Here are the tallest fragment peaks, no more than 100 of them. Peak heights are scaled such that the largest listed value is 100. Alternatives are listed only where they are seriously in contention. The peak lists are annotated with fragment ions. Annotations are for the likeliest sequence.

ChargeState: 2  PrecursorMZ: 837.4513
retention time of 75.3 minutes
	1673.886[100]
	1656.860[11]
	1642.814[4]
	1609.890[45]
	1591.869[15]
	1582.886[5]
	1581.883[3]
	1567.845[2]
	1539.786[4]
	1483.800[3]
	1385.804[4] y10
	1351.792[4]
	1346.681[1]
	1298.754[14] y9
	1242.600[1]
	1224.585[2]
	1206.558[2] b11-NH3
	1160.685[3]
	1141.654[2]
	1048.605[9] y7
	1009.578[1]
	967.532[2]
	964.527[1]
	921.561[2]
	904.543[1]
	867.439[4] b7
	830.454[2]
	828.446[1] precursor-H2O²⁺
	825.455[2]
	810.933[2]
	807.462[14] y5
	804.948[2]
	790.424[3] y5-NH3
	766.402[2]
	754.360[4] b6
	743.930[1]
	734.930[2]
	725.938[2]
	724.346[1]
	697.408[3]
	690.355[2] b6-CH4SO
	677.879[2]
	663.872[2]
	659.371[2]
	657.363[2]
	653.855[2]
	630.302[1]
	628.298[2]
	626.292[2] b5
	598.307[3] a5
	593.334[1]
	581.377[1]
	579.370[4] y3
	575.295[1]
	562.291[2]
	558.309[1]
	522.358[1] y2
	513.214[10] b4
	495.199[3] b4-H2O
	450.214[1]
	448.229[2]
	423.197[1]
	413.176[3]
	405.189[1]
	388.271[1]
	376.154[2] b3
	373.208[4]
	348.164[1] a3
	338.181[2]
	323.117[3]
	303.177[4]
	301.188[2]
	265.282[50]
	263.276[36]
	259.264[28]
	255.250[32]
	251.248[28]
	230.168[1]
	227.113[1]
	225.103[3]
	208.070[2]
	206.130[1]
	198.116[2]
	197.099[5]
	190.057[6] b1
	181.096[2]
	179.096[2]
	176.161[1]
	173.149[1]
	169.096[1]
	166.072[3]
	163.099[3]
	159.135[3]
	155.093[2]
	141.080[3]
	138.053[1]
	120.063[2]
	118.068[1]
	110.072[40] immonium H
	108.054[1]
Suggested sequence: [Acetyl]-M[Oxidation]VSHLQLNNGAK[TMTpro]
Certainty: firm, 99%
Modified residues: acetylation on the N-terminus, oxidation on M1 and a TMTpro tag on K12; Formula: C65[13C]7H121N19[15N]2O22S; Calculated monoisotopic mass: 1672.8891 Da; Precursor mass error: -0.6 ppm; Explained intensity: 21%; Bond coverage: 9 of 11; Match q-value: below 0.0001; Source protein: aldose reductase (Akr1b1, G3HH30); Residues: 1-12; Measured neutral mass: 1672.888 Da

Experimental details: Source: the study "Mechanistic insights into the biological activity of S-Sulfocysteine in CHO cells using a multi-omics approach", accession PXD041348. organism=Cricetulus griseus. Digestion was done with trypsin. Data acquired on timsTOF Pro.